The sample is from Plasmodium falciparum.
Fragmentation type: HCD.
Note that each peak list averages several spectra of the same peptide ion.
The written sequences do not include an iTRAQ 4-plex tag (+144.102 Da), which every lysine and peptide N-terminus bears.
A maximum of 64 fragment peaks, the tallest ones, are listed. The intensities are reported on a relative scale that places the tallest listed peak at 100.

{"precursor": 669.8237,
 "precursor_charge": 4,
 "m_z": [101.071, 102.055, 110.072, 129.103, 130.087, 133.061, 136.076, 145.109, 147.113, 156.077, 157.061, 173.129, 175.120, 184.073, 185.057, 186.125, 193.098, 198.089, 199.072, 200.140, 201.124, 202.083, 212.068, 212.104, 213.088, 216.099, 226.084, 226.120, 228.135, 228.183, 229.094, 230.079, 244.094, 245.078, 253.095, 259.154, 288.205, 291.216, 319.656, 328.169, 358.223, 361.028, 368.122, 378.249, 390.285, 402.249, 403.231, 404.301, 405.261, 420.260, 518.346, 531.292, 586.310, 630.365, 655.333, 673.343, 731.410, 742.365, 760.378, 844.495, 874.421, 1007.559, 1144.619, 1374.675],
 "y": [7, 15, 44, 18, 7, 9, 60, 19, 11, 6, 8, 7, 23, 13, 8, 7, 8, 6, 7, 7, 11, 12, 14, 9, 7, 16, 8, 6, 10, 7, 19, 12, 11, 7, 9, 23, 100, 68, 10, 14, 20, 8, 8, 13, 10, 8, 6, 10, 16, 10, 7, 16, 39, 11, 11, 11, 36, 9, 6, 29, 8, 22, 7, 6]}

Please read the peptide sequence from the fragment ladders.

Precursor: m/z 669.8237; charge: 4+; neutral mass: 2675.266 Da.

y-ion series, C-terminus onward, starting at 19.018 (water plus a proton):
y1 175.120: +156.102 = R
y2 288.205: +113.085 = L/I
y3 403.231: +115.026 = D
y4 531.292: +128.061 = Q
y5 630.365: +99.073 = V
y6 731.410: +101.045 = T
y7 844.495: +113.085 = L/I
y8 1007.559: +163.064 = Y
y9 1144.619: +137.060 = H
y11 1374.675: +230.056 = maybe D + D
Last y ion to whole peptide (MH+): 1301.60 = a gap of unknown composition

With a proton (1.007) as the starting point, the b ladder from the N-terminus reads:
b1 259.154: +258.147 = N with the terminal +144.10
b2 358.223: +99.069 = V
b4 586.310: +228.087 = tentatively M + P, or N + N, order unknown
b5 673.343: +87.033 = S
b6 760.378: +87.035 = S
b7 874.421: +114.043 = N

The complement of y 1374.675 lies 428.18 from b 874.421: a gap of unknown composition

That gives NV(228.087 Da)SSN(428.18 Da)(230.056 Da)HYLTVQDLR; these steps do not settle the rest. Any L could be I.

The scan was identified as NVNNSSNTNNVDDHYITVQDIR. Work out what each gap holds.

NN accounts for the 228.087 gap (calc. 228.086).
TNNV accounts for the 428.18 gap (calc. 428.202).
DD accounts for the 230.056 gap (calc. 230.054).
Its calculated mass is 2675.266 Da, and the precursor gives 2675.266.

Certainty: high, 99%
Marked peaks:
101.071	Q immonium
110.072	H immonium
136.076	Y immonium
145.109	whole tag
173.129	internal-TV-28
175.120	y1
184.073	internal-NS-18
198.089	internal-NT-18
200.140	internal-VQ-28
201.124	internal-TV
202.083	internal-NS
216.099	internal-NT
228.135	internal-VQ
229.094	internal-NN
244.094	internal-QD
253.095	internal-DH
259.154	b1
288.205	y2
328.169	internal-VNN
358.223	b2
368.122	internal-DDH
403.231	y3
531.292	y4
586.310	b4
630.365	y5
655.333	b5-18
673.343	b5
731.410	y6
742.365	b6-18
760.378	b6
844.495	y7
874.421	b7
1007.559	y8
1144.619	y9
1374.675	y11